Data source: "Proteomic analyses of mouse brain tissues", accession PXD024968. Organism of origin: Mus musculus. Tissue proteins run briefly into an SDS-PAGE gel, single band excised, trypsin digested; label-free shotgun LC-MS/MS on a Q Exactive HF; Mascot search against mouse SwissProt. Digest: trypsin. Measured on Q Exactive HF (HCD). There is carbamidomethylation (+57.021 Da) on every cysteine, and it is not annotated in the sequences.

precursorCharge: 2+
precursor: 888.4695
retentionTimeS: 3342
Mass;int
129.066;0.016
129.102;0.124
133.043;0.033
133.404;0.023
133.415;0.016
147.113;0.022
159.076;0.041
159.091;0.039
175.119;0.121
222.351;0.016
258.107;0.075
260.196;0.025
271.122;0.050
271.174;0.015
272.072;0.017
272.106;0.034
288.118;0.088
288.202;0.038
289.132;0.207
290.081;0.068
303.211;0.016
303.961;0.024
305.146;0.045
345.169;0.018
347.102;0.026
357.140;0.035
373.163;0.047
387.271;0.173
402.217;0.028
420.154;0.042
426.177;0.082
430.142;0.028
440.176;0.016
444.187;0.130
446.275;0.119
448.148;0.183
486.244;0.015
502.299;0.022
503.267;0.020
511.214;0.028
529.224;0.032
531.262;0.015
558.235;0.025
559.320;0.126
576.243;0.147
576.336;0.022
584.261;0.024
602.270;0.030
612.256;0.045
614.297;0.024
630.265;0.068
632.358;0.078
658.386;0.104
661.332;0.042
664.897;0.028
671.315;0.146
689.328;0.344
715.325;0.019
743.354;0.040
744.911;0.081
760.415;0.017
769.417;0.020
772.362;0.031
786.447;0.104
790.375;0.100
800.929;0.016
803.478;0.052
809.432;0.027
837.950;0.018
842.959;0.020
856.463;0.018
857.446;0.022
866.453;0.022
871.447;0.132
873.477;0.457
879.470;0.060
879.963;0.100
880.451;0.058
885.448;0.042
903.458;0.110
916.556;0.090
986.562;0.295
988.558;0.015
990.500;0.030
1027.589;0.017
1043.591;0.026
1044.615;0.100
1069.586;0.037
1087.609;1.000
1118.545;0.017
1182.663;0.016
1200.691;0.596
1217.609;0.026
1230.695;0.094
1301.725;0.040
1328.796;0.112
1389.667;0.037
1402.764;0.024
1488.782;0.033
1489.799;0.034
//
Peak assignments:
175.119 y1+ +R
288.202 y2+ +L
387.271 y3+ +V
502.299 y4+ +D
559.320 y5+ +G
658.386 y6+ +V
786.447 y7+ +Q
873.477 y8+ +S
986.562 y9+ +L
1087.609 y10+ +T
1200.691 y11+ +I
1328.796 y12+ +K
664.897 y12++
744.911 y13++ +C
809.432 y14++ +E
837.950 y15++ +G
159.076 b2+ +TG
288.118 b3+ +E
448.148 b4+ +C
576.243 b5+ +K
689.328 b6+ +I
790.375 b7+ +T
903.458 b8+ +L
1118.545 b10+ +SQ
1217.609 b11+ +V
1389.667 b13+ +GD
271.174 y2-NH3+
769.417 y7-NH3+
430.142 b4-H2O+
558.235 b5-H2O+
671.315 b6-H2O+
772.362 b7-H2O+
885.448 b8-H2O+
420.154 a4+
661.332 a6+
879.470 parent-H2O++
879.963 parent-NH3++
272.072 EC-H2O internal
289.132 CK internal
290.081 EC internal
347.102 GEC internal
402.217 CKI internal
503.267 CKIT internal
531.262 ECKI internal
133.043 immonium C(cam)
Sequence: TGECKITLSQVGDVLR, very strong
Modifications: only the fixed ones; Monoisotopic mass: 1774.9247 Da; Matched intensity: 70%; Protein: Myosin light chain 1/3, skeletal muscle isoform (Myl1, P05977); Protein positions: 59-74; Organism: Mus musculus; Observed mass: 1774.924 Da; Residues whose order the peaks leave open: none